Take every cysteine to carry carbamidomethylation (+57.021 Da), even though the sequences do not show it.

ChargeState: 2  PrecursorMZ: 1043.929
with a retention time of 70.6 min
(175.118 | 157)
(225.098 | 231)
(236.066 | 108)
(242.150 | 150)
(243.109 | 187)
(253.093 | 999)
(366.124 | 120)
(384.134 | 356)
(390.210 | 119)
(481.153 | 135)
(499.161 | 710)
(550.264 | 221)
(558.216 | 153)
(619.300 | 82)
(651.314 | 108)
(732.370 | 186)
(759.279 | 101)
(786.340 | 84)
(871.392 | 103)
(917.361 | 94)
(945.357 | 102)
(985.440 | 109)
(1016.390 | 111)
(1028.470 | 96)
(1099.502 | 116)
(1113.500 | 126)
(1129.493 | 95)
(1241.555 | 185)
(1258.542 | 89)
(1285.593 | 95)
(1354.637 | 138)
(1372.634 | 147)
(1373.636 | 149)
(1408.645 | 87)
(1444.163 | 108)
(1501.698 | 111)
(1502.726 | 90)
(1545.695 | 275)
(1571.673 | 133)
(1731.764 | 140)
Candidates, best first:
1) DHMDPYWALENR(cit)DEAHS (confident, 98%)
Formula: C89H123N25O32S
Monoisotopic mass: 2085.8487 Da
Intensity explained: 51%
Bond coverage: 8 of 16
Source protein: Bestrophin-1 (BEST1, O76090)
Residues: 569-585
Order taken from the database: D1-H2, P5-Y6, L9-R12, D13-A15, H16-S17
Annotated peaks:
a2 225.10
y2 243.11
b2 253.09
b3-H2O 366.12
b3 384.13
b4-H2O 481.15
b4 499.16
y5 558.22
b6 759.28
y13-NH3++ 786.34
a7 917.36
b7 945.36
b8 1016.39
y13-NH3 1571.67

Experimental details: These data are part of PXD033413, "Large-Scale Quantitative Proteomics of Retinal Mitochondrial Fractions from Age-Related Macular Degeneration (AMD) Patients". The sample analysed here came from Homo sapiens. Protease used: trypsin. Measured on Orbitrap Fusion Lumos.